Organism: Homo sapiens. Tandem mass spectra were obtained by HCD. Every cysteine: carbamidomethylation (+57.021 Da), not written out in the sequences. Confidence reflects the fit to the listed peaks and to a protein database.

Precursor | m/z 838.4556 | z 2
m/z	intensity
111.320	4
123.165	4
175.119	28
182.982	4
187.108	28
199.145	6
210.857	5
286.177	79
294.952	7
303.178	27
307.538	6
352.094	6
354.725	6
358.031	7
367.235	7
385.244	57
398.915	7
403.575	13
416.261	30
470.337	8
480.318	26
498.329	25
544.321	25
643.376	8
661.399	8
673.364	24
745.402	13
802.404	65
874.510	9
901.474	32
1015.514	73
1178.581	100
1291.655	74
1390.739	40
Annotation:
m/z 175.119: y1
m/z 303.178: y2
m/z 416.261: y3
m/z 544.321: y4
m/z 673.364: y5
m/z 802.404: y6
m/z 901.474: y7
m/z 1015.514: y8
m/z 1178.581: y9
m/z 1291.655: y10
m/z 1390.739: y11
m/z 745.402: y12^2+
m/z 187.108: b2
m/z 286.177: b3
m/z 385.244: b4
m/z 498.329: b5
m/z 661.399: b6
m/z 874.510: b8
m/z 367.235: b4-18
m/z 480.318: b5-18
m/z 643.376: b6-18
m/z 470.337: a5
m/z 199.145: int. VV
Possible sequences:
  SVVVLYNVEEQLQR (99%)
Calculated mass: 1674.8941 Da; Error: +1.5 ppm; Bonds covered: 12 of 13; Protein: Echinoderm microtubule-associated protein-like 1 (EML1, O00423); Position in protein: 252-265